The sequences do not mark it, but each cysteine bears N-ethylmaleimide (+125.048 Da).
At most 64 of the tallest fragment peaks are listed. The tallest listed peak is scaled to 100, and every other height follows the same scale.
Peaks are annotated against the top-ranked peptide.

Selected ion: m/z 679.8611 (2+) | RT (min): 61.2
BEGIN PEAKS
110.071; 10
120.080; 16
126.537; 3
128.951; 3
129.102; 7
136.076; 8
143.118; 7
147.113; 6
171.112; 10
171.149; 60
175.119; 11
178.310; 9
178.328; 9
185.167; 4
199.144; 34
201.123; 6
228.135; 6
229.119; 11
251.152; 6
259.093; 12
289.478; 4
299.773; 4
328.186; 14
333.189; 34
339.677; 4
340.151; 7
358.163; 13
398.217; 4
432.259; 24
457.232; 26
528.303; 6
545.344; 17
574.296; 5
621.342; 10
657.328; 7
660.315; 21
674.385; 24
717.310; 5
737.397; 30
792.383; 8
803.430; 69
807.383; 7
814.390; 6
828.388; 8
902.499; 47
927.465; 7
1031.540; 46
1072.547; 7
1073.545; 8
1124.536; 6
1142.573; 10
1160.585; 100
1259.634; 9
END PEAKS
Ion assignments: 171.149 a2, 175.119 y1, 199.144 b2, 201.123 internal-VE-CO, 229.119 internal-VE, 259.093 internal-EE, 328.186 b3, 333.189 y3, 340.151 internal-VEE-H2O, 358.163 internal-VEE, 432.259 y4, 457.232 b4, 545.344 y5, 674.385 y6, 803.430 y7, 814.390 b7, 902.499 y8, 927.465 b8, 1031.540 y9, 1142.573 y10-H2O, 1160.585 y10, 1259.634 y11
Top candidate: VVEEVEELVGTR
Confidence: 99%
Runners-up: none
Modifications: none
Monoisotopic mass: 1357.7089 Da
Precursor error: -0.9 ppm
Intensity explained: 70%
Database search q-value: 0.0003
From protein: protein O-GlcNAc transferase (FGENESH: predicted gene_9.446, A0A0K3CHU9)
Residues: 574-585
Species: Rhodotorula toruloides
Observed mass: 1357.708 Da
Residues whose order the peaks leave open: G10-T11

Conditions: Species listed for the study: Yarrowia lipolytica and Rhodotorula toruloides. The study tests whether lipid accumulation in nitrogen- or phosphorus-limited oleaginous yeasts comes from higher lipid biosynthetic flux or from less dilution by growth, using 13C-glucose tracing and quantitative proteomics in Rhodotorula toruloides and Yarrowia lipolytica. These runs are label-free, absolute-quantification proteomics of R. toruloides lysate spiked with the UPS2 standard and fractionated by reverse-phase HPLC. Sample details: strain: IFO0880; material: cells; method: label-free data-dependent acquisition, Orbitrap Fusion Lumos. The peptides come from proteins digested with trypsin. The technique used to fragment the peptides was HCD.